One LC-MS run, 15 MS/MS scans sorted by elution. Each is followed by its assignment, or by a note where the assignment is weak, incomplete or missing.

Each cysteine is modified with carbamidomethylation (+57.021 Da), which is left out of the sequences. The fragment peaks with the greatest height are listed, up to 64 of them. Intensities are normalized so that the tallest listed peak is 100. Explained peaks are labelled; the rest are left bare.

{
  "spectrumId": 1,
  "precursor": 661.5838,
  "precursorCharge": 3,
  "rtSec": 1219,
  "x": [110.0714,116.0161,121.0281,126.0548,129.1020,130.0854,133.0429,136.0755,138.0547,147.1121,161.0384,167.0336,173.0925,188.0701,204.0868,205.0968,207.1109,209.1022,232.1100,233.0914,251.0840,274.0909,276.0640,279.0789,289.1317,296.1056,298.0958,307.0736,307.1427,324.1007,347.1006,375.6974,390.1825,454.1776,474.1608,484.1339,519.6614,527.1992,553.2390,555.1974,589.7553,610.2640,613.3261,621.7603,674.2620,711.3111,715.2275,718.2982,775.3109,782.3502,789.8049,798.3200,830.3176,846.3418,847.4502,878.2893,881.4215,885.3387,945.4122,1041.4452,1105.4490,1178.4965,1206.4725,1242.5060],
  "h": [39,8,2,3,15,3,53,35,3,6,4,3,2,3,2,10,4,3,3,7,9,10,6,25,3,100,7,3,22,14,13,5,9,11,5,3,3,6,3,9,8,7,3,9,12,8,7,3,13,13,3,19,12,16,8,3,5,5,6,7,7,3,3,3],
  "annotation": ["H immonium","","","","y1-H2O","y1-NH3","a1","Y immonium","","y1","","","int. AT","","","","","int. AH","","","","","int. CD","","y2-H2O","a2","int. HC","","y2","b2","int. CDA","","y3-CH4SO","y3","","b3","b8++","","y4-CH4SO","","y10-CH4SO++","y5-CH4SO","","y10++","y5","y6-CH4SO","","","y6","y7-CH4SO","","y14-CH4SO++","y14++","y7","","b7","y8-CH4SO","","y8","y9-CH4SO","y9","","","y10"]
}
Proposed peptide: CYCDAAHCVATGYM[+15.9949]CK
Certainty: firm
Other contenders: none close
Modified residues: oxidation on M14 | Molecular formula: C79H119N23O27S5 | Species: Homo sapiens

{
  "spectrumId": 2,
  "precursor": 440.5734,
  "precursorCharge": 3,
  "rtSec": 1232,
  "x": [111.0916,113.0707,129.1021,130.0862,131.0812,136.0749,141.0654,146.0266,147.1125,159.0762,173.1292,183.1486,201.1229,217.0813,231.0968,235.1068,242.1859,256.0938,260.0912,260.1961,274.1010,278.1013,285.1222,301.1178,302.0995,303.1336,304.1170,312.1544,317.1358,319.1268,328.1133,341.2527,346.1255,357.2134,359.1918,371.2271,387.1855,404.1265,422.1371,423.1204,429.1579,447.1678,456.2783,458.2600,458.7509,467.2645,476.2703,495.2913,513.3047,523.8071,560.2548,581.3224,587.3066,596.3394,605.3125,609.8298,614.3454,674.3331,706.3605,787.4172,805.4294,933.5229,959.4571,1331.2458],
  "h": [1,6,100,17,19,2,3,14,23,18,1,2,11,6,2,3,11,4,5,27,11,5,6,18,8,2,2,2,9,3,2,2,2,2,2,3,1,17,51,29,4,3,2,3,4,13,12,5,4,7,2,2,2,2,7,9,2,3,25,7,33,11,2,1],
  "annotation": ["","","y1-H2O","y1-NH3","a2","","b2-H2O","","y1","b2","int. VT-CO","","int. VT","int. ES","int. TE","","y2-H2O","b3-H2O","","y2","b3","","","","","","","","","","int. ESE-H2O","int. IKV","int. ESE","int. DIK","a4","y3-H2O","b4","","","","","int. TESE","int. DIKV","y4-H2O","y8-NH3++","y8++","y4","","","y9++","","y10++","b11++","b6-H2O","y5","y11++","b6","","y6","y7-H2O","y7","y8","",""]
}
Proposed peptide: TGDIKVTESEIK
Certainty: firm
Other contenders: none close
Modified residues: none | Molecular formula: C56H98N14O22 | Species: Homo sapiens

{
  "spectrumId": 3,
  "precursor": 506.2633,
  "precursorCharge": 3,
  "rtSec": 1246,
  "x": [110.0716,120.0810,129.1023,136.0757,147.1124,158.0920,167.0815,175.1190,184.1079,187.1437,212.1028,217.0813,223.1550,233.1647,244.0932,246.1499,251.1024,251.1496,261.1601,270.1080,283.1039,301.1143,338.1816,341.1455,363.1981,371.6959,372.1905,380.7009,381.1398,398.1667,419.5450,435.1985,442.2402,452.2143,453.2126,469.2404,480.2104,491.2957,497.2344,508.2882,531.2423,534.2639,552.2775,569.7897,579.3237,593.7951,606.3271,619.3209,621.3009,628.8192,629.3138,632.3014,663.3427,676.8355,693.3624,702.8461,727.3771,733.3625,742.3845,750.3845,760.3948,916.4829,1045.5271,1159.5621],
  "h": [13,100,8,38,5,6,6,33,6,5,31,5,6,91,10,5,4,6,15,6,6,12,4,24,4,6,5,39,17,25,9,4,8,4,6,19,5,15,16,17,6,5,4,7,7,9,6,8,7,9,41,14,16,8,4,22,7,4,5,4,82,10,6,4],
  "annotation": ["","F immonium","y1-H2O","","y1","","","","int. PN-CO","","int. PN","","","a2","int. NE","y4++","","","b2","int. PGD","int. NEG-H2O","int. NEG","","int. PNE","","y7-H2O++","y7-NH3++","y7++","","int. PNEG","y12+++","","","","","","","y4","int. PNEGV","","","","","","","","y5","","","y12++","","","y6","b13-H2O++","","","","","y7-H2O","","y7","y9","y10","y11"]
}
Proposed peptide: FIPNEGVPGDSTRK
Certainty: firm
Other contenders: none close
Modified residues: none | Molecular formula: C66H105N19O22 | Species: Homo sapiens

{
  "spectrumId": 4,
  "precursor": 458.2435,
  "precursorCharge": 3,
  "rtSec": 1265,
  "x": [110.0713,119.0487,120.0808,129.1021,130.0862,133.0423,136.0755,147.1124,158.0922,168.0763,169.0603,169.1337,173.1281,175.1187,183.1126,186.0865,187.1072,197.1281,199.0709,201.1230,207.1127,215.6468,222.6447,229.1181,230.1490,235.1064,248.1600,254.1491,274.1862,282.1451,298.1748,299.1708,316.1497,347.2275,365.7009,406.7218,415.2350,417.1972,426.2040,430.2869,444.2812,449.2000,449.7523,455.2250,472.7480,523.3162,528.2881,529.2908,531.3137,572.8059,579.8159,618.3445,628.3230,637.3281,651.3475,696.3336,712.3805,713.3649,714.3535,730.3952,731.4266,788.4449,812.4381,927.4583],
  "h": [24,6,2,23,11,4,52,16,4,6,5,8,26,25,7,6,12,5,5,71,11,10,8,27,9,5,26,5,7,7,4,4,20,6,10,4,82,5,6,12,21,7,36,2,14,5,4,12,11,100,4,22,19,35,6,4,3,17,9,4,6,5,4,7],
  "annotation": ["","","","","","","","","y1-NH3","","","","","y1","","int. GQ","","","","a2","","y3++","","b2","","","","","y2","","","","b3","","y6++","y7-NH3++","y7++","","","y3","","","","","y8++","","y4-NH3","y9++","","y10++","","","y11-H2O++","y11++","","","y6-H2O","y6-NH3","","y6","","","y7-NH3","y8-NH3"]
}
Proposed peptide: VESLDVGQDRVR
Certainty: firm
Other contenders: none close
Modified residues: none | Molecular formula: C56H97N19O21 | Species: Homo sapiens

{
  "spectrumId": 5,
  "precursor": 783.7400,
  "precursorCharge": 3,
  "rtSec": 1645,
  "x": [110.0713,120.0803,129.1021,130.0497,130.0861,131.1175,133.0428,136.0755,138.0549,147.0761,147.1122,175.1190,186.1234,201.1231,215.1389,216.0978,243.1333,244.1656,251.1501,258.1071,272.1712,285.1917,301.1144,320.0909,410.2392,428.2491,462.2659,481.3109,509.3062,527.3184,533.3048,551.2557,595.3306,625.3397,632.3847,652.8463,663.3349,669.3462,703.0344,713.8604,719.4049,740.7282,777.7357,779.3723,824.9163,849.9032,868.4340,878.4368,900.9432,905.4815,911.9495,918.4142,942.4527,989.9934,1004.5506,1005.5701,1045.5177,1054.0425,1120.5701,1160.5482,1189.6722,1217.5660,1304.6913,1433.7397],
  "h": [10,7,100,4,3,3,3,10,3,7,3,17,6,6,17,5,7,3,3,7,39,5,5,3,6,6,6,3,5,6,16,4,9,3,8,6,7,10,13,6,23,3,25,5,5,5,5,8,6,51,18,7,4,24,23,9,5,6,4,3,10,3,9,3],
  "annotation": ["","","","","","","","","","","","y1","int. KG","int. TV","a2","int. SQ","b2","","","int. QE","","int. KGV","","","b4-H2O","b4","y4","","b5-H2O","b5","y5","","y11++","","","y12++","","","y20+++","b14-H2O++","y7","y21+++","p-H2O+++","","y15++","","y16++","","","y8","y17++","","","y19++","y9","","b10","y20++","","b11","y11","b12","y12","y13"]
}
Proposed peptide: ELKGVSSSQEN[+0.9840]GKVWSVASTVR
Certainty: firm
Other contenders: none close
Modified residues: deamidation on N11 | Molecular formula: C100H165N29O36 | Species: Homo sapiens

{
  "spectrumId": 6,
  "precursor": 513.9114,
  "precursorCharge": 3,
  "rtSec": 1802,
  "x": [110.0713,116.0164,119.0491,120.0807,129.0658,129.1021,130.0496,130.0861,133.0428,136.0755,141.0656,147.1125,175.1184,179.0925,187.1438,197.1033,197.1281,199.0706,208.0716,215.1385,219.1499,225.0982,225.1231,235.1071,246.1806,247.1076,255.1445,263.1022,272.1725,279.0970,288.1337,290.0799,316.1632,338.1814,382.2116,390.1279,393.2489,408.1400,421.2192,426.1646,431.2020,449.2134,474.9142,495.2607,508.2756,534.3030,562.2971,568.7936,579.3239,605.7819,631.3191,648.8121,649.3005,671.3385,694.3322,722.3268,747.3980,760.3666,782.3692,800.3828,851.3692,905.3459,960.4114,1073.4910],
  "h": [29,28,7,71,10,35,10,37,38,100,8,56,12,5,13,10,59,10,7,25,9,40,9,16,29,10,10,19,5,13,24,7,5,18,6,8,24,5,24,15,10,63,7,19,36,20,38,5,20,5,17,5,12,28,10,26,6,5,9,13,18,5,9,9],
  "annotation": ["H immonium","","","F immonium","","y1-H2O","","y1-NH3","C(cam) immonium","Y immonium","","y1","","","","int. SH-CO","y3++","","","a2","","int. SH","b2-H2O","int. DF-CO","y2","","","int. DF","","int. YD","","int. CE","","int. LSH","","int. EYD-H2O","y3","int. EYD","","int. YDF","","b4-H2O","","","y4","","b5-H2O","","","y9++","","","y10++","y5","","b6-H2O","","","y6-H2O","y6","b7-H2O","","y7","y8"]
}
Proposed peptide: ELSHLCEYDFVK
Certainty: firm
Other contenders: none close
Modified residues: only the fixed ones | Molecular formula: C69H102N16O22S | Species: Homo sapiens

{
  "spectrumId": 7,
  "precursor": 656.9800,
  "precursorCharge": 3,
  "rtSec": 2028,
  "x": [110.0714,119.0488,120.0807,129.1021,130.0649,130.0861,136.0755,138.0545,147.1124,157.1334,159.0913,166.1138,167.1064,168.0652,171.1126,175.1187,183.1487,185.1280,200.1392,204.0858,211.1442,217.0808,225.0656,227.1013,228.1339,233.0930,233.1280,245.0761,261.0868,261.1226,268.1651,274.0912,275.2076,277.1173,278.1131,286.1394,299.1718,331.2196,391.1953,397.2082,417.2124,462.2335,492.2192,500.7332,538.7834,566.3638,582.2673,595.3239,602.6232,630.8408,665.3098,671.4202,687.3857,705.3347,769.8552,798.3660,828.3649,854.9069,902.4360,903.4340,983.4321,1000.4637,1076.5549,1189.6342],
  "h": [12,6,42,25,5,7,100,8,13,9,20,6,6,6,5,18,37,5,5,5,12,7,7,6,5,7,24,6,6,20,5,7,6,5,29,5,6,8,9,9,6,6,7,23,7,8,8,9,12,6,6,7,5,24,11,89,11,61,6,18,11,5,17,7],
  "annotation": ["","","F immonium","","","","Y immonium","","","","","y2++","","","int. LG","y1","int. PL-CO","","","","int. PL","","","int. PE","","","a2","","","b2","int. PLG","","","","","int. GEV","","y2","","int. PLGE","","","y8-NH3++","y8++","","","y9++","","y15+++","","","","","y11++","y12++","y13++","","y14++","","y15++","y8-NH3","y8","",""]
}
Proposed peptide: YPLGEVFYPGPECERR
Certainty: firm
Other contenders: none close
Modified residues: only the fixed ones | Molecular formula: C89H129N23O26S | Species: Homo sapiens

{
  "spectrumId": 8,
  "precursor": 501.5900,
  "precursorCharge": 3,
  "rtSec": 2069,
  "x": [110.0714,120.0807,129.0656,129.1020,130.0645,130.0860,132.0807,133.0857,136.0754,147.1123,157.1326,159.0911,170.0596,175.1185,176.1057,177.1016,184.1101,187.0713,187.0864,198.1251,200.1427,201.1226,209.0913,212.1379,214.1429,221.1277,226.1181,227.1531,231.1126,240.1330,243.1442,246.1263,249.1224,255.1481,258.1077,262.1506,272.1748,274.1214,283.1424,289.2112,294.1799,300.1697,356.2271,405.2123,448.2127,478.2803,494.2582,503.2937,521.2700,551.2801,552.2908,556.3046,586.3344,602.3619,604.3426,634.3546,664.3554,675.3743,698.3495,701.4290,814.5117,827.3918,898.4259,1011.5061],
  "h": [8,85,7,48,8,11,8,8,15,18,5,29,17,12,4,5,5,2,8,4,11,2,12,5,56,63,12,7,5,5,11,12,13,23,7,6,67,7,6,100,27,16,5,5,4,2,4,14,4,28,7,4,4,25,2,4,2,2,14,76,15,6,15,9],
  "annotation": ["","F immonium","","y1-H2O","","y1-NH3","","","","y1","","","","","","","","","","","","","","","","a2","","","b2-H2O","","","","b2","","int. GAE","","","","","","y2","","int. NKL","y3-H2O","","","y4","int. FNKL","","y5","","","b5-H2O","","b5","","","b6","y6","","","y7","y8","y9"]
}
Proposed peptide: TFNKLAEFGAEFK at M+1
Certainty: fair
Other contenders: TFN[+0.9840]KLAEFGAEFK, speculative
Either deamidation, or the instrument picked a heavier isotope.
Species: Homo sapiens

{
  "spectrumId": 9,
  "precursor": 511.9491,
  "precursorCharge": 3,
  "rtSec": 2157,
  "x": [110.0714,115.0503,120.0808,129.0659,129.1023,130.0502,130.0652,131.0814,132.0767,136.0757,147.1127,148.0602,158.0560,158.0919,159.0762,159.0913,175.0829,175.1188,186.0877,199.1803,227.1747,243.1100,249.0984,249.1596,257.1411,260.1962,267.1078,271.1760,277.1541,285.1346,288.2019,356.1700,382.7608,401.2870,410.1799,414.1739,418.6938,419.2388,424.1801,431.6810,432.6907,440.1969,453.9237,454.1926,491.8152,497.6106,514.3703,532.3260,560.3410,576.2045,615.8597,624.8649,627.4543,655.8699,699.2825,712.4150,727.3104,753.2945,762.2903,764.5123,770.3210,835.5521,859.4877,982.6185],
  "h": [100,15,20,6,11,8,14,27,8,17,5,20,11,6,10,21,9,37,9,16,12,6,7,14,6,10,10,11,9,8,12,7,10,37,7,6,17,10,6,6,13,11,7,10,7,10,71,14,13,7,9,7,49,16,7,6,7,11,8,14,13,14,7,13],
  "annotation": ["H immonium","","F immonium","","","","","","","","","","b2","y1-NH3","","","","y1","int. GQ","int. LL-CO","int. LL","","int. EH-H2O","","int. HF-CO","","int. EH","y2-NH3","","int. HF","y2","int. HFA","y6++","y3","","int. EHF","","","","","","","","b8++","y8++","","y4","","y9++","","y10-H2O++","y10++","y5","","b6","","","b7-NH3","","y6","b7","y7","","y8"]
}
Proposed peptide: [+43.0058]-GGQEHFAHLLILR
Certainty: firm
Other contenders: none close
Modified residues: carbamylation on the N-terminus | Molecular formula: C69H108N22O18 | Species: Homo sapiens

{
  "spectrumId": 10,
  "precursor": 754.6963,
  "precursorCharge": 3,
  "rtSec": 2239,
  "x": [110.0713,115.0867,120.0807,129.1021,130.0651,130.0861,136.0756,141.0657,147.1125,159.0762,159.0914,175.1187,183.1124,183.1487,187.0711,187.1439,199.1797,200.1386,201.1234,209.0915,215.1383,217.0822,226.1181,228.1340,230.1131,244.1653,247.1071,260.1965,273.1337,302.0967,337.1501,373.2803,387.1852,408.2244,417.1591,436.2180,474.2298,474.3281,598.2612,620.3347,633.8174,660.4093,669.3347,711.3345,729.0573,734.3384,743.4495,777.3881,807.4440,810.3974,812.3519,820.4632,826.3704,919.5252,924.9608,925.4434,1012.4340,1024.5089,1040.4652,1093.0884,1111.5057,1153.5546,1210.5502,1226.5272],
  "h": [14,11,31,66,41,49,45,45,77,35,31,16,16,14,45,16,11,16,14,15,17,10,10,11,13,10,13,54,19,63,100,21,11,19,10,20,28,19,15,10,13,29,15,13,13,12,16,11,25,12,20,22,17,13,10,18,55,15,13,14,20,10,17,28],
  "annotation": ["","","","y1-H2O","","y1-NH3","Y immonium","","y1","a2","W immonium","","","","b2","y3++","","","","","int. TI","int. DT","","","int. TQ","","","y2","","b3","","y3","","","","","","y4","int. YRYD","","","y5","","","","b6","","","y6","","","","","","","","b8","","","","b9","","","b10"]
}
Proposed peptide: ADDLYRYDVDTQM[+15.9949]WTILK
Certainty: firm
Other contenders: none close
Modified residues: oxidation on M13 | Molecular formula: C101H152N24O33S | Species: Homo sapiens

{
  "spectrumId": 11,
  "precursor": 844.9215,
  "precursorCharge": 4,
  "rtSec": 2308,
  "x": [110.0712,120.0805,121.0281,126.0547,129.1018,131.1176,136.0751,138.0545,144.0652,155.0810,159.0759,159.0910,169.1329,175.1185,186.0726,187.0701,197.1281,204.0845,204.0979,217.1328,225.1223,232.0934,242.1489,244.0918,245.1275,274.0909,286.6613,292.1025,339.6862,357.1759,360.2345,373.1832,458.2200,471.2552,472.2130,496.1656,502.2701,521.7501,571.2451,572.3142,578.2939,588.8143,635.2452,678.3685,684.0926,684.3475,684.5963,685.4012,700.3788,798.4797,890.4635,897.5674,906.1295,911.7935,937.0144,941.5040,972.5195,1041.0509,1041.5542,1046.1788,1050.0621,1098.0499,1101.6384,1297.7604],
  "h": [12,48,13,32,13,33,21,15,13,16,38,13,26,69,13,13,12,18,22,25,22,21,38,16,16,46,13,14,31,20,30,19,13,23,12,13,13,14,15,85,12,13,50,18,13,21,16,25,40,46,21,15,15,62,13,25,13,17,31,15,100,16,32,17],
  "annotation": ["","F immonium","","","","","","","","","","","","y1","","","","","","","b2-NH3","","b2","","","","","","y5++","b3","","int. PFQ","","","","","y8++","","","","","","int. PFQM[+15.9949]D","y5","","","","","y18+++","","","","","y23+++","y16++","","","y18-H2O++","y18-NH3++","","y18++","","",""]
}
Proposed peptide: LQDEGTPFQM[+15.9949]DPETGLITVREPLDFEARR
Certainty: good
Other contenders: none close
Modified residues: oxidation on M10 | Molecular formula: C146H230N40O50S | Species: Homo sapiens

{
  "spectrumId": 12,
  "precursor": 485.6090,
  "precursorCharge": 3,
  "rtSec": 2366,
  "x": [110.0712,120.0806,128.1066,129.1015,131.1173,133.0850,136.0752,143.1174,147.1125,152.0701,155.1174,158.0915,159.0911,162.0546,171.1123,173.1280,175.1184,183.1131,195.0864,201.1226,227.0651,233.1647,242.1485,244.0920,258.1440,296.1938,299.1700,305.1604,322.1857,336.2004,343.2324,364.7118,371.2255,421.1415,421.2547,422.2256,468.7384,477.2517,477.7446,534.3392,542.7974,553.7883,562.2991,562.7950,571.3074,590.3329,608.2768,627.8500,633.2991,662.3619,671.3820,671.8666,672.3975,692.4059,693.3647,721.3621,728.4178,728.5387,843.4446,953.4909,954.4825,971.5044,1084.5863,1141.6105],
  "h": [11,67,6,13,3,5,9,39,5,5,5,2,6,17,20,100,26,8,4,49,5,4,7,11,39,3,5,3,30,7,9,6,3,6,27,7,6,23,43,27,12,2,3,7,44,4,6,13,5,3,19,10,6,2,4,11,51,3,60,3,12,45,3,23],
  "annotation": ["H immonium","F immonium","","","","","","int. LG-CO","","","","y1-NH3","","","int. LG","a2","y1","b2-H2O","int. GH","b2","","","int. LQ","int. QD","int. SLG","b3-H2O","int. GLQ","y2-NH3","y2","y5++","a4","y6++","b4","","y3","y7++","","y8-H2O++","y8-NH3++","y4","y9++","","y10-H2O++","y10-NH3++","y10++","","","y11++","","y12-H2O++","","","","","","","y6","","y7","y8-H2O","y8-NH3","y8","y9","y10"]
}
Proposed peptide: ISLGLQDGHLVFR
Certainty: firm
Other contenders: none close
Modified residues: none | Molecular formula: C66H107N19O18 | Species: Homo sapiens

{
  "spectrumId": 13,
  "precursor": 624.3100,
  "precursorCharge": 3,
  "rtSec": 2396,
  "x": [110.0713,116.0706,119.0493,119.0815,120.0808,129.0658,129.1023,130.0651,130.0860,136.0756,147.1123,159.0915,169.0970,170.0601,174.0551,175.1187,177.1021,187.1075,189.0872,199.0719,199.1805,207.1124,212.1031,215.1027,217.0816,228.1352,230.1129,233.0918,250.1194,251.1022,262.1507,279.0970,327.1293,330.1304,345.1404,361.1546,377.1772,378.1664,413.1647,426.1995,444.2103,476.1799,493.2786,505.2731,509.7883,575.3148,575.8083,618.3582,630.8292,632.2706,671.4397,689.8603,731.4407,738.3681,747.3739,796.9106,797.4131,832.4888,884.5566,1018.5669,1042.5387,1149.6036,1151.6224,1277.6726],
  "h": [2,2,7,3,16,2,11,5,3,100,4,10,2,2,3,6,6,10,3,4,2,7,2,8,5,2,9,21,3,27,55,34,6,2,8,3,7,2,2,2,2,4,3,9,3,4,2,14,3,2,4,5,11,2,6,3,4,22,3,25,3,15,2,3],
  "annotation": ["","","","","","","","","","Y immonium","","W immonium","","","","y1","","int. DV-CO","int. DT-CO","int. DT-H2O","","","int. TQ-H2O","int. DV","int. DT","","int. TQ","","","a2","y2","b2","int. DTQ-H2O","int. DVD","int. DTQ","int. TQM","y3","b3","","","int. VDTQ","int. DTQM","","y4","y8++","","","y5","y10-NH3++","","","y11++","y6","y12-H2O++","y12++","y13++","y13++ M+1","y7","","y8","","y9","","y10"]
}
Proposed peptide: YDVDTQMWTILKDSR
Certainty: good
Other contenders: none close
Modified residues: none | Molecular formula: C82H127N21O27S | Species: Homo sapiens

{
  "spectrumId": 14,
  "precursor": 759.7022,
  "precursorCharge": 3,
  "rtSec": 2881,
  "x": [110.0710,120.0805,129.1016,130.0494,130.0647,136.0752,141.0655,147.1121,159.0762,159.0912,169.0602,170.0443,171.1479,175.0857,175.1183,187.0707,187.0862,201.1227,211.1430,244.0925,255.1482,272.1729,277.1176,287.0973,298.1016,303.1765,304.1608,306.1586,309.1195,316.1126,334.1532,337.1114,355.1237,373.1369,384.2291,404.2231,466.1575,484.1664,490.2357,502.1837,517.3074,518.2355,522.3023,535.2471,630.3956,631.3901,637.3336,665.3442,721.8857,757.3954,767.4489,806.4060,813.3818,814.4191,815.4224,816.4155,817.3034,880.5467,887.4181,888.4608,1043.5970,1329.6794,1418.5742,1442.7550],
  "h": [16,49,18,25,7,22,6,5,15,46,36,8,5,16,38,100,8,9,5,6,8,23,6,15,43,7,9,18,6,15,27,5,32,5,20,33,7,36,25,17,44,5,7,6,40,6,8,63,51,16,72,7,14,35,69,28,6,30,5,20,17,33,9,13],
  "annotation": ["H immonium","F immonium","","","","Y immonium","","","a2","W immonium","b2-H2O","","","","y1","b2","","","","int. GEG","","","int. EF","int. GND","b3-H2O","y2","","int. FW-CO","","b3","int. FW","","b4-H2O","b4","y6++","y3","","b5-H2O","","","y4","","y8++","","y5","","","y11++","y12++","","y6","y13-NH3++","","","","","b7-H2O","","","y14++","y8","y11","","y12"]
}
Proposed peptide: EGEGEFWLGNDYLHLLTQR
Certainty: firm
Other contenders: none close
Modified residues: none | Molecular formula: C103H149N27O32 | Species: Homo sapiens

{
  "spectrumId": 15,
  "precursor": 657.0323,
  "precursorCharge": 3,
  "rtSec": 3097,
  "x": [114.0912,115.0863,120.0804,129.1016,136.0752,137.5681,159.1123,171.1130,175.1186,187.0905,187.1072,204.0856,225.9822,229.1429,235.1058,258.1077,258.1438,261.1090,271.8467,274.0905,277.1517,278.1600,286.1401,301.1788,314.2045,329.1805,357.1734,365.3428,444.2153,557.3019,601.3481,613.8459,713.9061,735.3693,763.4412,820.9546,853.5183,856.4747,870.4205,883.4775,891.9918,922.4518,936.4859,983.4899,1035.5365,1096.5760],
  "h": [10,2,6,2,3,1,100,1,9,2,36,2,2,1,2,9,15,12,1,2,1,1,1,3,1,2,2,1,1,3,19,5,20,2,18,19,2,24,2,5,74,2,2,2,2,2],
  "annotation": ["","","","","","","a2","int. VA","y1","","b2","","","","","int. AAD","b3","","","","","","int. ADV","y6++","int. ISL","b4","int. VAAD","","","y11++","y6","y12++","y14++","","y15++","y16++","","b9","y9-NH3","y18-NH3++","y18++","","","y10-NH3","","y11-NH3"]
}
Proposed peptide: SVAADVISLLLNGDGGVGRR
Certainty: good
Other contenders: none close
Modified residues: none | Molecular formula: C83H145N27O28 | Species: Homo sapiens

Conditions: Source species: Homo sapiens. Fragmentation | HCD.